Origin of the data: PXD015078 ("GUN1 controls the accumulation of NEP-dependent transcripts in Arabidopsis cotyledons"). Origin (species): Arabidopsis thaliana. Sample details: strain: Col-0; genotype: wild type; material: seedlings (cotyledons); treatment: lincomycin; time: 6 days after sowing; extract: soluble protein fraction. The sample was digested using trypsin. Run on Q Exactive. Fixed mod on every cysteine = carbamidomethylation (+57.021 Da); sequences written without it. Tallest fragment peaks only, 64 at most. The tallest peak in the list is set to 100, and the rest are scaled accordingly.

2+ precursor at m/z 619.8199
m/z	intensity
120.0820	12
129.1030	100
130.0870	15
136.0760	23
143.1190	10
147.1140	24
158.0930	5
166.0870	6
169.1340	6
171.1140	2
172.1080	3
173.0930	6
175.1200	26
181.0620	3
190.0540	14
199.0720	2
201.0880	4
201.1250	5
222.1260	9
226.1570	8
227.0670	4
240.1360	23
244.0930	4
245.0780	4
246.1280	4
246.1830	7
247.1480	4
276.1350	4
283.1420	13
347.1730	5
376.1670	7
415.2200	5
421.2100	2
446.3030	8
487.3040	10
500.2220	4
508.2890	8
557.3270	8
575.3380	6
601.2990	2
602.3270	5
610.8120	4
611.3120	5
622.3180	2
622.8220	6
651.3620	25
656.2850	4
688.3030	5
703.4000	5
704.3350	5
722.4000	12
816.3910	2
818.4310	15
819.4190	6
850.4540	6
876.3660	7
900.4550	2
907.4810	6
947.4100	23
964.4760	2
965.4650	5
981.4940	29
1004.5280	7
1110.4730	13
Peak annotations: y1 +K at 147.1140; y2 +V at 246.1830; y4 +SL at 446.3030; y5 +E at 575.3380; y6 +Q at 703.4000; y7 +D at 818.4310; y8 +Y at 981.4940; b3 +EKY at 421.2100; y1-H2O at 129.1030; y1-NH3 at 130.0870; y5-H2O at 557.3270; y8-NH3 at 964.4760; b2-H2O at 240.1360; p-H2O++ at 610.8120; p-NH3++ at 611.3120; Imm-Y at 136.0760
Top hit: EKYDQESLVK
Probability: 99%
PTMs: none
Elemental formula: C54H87N13O20
Monoisotopic mass: 1237.6190 Da
Bonds covered: 7 of 9
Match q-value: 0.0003
Neutral mass: 1237.625 Da
Residues whose order the peaks leave open: E1-K2, S7-L8